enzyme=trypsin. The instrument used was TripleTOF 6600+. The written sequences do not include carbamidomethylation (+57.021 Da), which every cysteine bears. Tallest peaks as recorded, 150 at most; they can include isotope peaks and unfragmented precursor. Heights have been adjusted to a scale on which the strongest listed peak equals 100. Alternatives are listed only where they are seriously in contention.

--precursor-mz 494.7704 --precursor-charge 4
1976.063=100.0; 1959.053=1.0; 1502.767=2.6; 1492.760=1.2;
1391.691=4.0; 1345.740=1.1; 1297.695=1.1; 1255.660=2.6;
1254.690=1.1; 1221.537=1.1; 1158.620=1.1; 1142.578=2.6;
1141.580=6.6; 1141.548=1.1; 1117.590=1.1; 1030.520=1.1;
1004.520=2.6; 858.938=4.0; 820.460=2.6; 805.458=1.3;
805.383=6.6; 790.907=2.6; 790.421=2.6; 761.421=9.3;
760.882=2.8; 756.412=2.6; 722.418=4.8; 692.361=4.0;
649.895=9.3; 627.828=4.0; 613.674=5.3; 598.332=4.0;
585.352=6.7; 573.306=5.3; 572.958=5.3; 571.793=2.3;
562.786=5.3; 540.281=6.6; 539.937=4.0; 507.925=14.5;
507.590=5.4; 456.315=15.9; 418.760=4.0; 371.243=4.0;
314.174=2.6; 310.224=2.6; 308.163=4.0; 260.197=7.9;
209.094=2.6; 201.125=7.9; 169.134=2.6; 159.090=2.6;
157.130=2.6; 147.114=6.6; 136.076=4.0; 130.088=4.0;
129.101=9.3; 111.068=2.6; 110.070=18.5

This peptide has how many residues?
16 residues long.

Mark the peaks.
110.070	H immonium
129.101	y1-H2O
130.088	y1-NH3
147.114	y1
260.197	y2
456.315	y4
507.590	b12³⁺
539.937	b13³⁺
572.958	b14³⁺
585.352	y5
598.332	b5
613.674	y15³⁺
627.828	b10²⁺
722.418	y6
760.882	b12²⁺
858.938	b14²⁺
1141.548	b9
1391.691	b11
1502.767	b12-H2O
1976.063	precursor

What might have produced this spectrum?
HSLFIEREEIHEPVLK (near certain)

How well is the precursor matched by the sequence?
The deviation from the calculated m/z of 494.7705 is -0.1 ppm.

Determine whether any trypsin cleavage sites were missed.
The missed-cleavage count is 1, with no cut after R7.